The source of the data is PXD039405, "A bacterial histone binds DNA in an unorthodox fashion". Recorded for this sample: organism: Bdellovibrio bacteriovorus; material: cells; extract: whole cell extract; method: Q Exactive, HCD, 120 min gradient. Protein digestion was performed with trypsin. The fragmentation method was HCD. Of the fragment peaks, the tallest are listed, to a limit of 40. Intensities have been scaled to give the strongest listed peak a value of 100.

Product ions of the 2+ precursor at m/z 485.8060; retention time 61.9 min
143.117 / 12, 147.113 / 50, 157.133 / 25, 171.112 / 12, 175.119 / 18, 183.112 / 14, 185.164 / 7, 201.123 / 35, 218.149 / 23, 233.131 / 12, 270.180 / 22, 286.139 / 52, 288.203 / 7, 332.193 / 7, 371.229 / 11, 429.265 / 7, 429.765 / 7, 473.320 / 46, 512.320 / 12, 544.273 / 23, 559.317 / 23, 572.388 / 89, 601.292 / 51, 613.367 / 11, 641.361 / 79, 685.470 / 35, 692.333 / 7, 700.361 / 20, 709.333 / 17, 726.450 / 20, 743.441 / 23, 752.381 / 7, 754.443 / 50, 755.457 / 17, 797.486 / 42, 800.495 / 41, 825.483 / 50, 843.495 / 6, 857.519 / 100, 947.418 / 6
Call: IGDIVK(+57.02)IR
Probability correct: 90%
Calculated mass: 969.5971 Da
Mass error: +0.3 ppm
Share of listed intensity explained: 39%
Bonds covered: 7 of 7
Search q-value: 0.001
Protein's organism: Bdellovibrio bacteriovorus
Identified fragments:
143.117 / 12 (a2), 147.113 / 50 (?), 157.133 / 25 (?), 171.112 / 12 (b2), 175.119 / 18 (y1), 183.112 / 14 (?), 185.164 / 7 (?), 201.123 / 35 (?), 218.149 / 23 (?), 233.131 / 12 (?), 270.180 / 22 (?), 286.139 / 52 (b3), 288.203 / 7 (y2), 332.193 / 7 (?), 371.229 / 11 (?), 429.265 / 7 (y7^2), 429.765 / 7 (y7^2 13C), 473.320 / 46 (y3), 512.320 / 12 (?), 544.273 / 23 (?), 559.317 / 23 (?), 572.388 / 89 (y4), 601.292 / 51 (?), 613.367 / 11 (?), 641.361 / 79 (?), 685.470 / 35 (y5), 692.333 / 7 (?), 700.361 / 20 (?), 709.333 / 17 (?), 726.450 / 20 (?), 743.441 / 23 (?), 752.381 / 7 (?), 754.443 / 50 (?), 755.457 / 17 (?), 797.486 / 42 (?), 800.495 / 41 (y6), 825.483 / 50 (?), 843.495 / 6 (?), 857.519 / 100 (y7), 947.418 / 6 (?)